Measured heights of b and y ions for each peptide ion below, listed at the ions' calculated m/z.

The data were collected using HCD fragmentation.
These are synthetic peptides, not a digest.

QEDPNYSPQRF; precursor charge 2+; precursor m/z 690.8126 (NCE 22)
<peaks>
> {166.086, 3} [y1]
> {258.108, 22} [b2]
> {322.187, 10} [y2]
> {373.135, 25} [b3]
> {450.246, 2} [y3]
> {504.749, 44} [y8++]
> {547.299, 74} [y4]
> {562.262, 19} [y9++]
> {584.231, 3} [b5]
> {608.273, 12} [b10++]
> {634.331, 100} [y5]
> {747.294, 18} [b6]
> {797.394, 18} [y6]
> {834.326, 13} [b7]
> {911.437, 6} [y7]
> {1008.490, 66} [y8]
> {1059.438, 2} [b9]
> {1123.517, 32} [y9]
> {1252.559, 4} [y10]
</peaks>

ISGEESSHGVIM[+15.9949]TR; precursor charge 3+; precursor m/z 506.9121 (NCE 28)
<peaks>
> {175.119, 1} [y1]
> {201.123, 11} [b2]
> {415.221, 3} [y7++]
> {423.202, 1} [y3]
> {458.737, 1} [y8++]
> {502.253, 5} [y9++]
> {536.286, 3} [y4]
> {566.774, 7} [y10++]
> {622.285, 8} [b12++]
> {631.296, 4} [y11++]
> {659.806, 55} [y12++]
> {692.376, 5} [y6]
> {703.322, 100} [y13++]
> {829.435, 2} [y7]
> {884.374, 1} [b9]
> {916.467, 1} [y8]
> {1003.499, 1} [y9]
</peaks>

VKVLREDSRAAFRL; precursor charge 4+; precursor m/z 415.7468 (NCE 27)
<peaks>
> {132.102, 2} [y1]
> {228.171, 3} [b2]
> {298.716, 1} [b5++]
> {327.239, 1} [b3]
> {361.880, 1} [b9+++]
> {367.227, 1} [y6++]
> {407.555, 2} [y10+++]
> {410.743, 99} [y7++]
> {420.751, 3} [b7++]
> {435.271, 1} [y3]
> {445.249, 8} [y11+++]
> {458.261, 1} [b12+++]
> {464.267, 1} [b8++]
> {468.257, 1} [y8++]
> {478.272, 100} [y12+++]
> {506.309, 1} [y4]
> {520.970, 94} [y13+++]
> {532.778, 1} [y9++]
</peaks>

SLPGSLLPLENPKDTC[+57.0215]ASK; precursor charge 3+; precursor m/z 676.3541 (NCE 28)
<peaks>
> {147.113, 15} [y1]
> {201.123, 34} [b2]
> {355.198, 16} [b4]
> {453.721, 4} [y8++]
> {510.743, 4} [y9++]
> {680.332, 100} [y12++]
> {736.874, 34} [y13++]
> {793.416, 12} [y14++]
> {836.932, 26} [y15++]
> {865.443, 44} [y16++]
> {906.435, 7} [y8]
> {913.969, 48} [y17++]
> {1359.657, 21} [y12]
</peaks>

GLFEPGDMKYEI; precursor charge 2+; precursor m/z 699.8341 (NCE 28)
<peaks>
> {132.102, 9} [y1]
> {171.113, 7} [b2]
> {318.181, 33} [b3]
> {447.224, 12} [b4]
> {476.726, 31} [y8++]
> {552.303, 4} [y4]
> {634.287, 11} [b11++]
> {683.343, 5} [y5]
> {855.392, 4} [y7]
> {952.444, 100} [y8]
> {1081.487, 8} [y9]
> {1138.524, 4} [b10]
> {1228.555, 3} [y10]
> {1267.566, 5} [b11]
</peaks>

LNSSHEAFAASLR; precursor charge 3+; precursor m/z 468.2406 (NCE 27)
<peaks>
> {175.119, 6} [y1]
> {188.121, 1} [y3++]
> {223.640, 3} [y4++]
> {228.134, 15} [b2]
> {259.158, 2} [y5++]
> {270.132, 1} [b5++]
> {288.203, 4} [y2]
> {315.166, 1} [b3]
> {332.692, 3} [y6++]
> {334.654, 3} [b6++]
> {370.172, 3} [b7++]
> {375.235, 27} [y3]
> {443.706, 1} [b8++]
> {446.272, 51} [y4]
> {479.225, 1} [b9++]
> {501.262, 28} [y9++]
> {517.309, 48} [y5]
> {539.257, 1} [b5]
> {544.778, 12} [y10++]
> {558.259, 1} [b11++]
> {588.294, 63} [y11++]
> {645.315, 100} [y12++]
> {664.378, 23} [y6]
> {668.300, 2} [b6]
> {735.415, 21} [y7]
> {739.337, 10} [b7]
> {864.457, 17} [y8]
> {886.405, 5} [b8]
> {957.442, 2} [b9]
> {1001.516, 3} [y9]
> {1088.548, 1} [y10]
</peaks>

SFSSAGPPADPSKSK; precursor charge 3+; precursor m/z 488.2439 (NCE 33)
<peaks>
> {147.113, 38} [y1]
> {234.145, 13} [y2]
> {235.108, 47} [b2]
> {273.666, 23} [y5++]
> {322.140, 11} [b3]
> {415.224, 16} [y8++]
> {449.272, 7} [y4]
> {463.751, 100} [y9++]
> {492.261, 51} [y10++]
> {527.780, 27} [y11++]
> {546.325, 83} [y5]
> {571.296, 23} [y12++]
> {614.812, 68} [y13++]
> {661.352, 20} [y6]
> {732.389, 19} [y7]
> {829.441, 66} [y8]
> {926.494, 21} [y9]
> {983.516, 14} [y10]
</peaks>

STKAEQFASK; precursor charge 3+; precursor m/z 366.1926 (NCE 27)
<peaks>
> {147.113, 71} [y1]
> {189.087, 23} [b2]
> {226.629, 8} [y4++]
> {234.145, 100} [y2]
> {259.134, 9} [b5++]
> {305.182, 98} [y3]
> {317.182, 5} [b3]
> {323.164, 10} [b6++]
> {388.219, 14} [b4]
> {452.250, 94} [y4]
> {454.745, 35} [y8++]
> {505.269, 23} [y9++]
> {517.262, 30} [b5]
> {580.309, 8} [y5]
> {645.320, 23} [b6]
> {709.352, 12} [y6]
> {780.389, 43} [y7]
> {792.389, 3} [b7]
</peaks>

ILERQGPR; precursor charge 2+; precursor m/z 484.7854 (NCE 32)
<peaks>
> {175.119, 46} [y1]
> {227.175, 55} [b2]
> {272.172, 14} [y2]
> {307.180, 100} [y5++]
> {329.193, 29} [y3]
> {371.701, 15} [y6++]
> {428.243, 21} [y7++]
> {457.252, 39} [y4]
> {512.319, 30} [b4]
> {697.399, 19} [b6]
> {742.395, 9} [y6]
> {794.452, 22} [b7]
</peaks>

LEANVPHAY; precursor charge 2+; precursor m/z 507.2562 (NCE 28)
<peaks>
> {182.081, 15} [y1]
> {243.134, 63} [b2]
> {253.118, 4} [y2]
> {314.171, 8} [b3]
> {381.201, 2} [b7++]
> {386.193, 2} [y7++]
> {390.177, 9} [y3]
> {416.719, 6} [b8++]
> {428.214, 4} [b4]
> {487.230, 88} [y4]
> {527.282, 5} [b5]
> {586.298, 12} [y5]
> {700.341, 17} [y6]
> {761.394, 1} [b7]
> {771.378, 100} [y7]
> {832.431, 2} [b8]
> {900.421, 28} [y8]
</peaks>